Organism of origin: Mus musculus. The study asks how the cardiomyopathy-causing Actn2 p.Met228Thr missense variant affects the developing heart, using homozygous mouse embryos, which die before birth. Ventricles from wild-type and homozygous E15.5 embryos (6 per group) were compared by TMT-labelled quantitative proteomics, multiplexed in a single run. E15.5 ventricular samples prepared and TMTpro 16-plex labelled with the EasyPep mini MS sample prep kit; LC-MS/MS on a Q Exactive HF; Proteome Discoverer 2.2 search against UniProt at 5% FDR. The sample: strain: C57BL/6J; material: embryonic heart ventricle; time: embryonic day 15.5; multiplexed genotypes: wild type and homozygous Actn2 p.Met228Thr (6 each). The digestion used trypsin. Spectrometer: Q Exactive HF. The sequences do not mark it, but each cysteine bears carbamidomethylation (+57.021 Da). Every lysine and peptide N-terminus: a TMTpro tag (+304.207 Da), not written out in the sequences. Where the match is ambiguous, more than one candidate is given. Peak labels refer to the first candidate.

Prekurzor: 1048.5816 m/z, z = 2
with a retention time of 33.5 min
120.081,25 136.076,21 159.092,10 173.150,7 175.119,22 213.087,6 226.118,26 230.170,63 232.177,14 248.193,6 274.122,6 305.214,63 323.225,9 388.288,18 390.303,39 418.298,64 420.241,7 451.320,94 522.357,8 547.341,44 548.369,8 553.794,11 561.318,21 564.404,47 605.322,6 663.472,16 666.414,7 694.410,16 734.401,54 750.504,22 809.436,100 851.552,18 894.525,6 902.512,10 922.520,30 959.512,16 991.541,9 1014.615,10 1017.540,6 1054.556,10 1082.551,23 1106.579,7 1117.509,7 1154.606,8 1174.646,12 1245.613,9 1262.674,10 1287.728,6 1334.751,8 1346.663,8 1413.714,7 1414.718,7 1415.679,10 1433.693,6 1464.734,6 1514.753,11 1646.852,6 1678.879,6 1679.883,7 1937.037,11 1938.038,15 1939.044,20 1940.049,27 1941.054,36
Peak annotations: y1 (451.320), y2 (564.404), y3 (663.472), y4 (750.504), y5 (851.552), y6 (1014.615), y7 (1174.646), y8 (1287.728), y11 (1678.879), b1 (418.298), b2 (547.341), b3 (694.410), b4 (809.436), b5 (922.520), b6 (1082.551), b7 (1245.613), b8 (1346.663), b9 (1433.693), b9-H2O (1415.679), b10-H2O (1514.753), a1 (390.303), a3 (666.414), a5 (894.525), a6 (1054.556), IC internal (274.122), F immonium (120.081), Y immonium (136.076), whole tag (305.214), y11 iso1 (1679.883)
Plausible peptides:
  IEFDICYTSVLK (confident)
Modified residues: only the fixed ones
Calculated mass: 2095.1521 Da
Error: -1.6 ppm
Explained intensity: 59%
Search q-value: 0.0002
Protein match: Phosphoglycerate mutase 2 (Pgam2, O70250)
Location: 50-61
Taxon: Mus musculus
Order taken from the database: none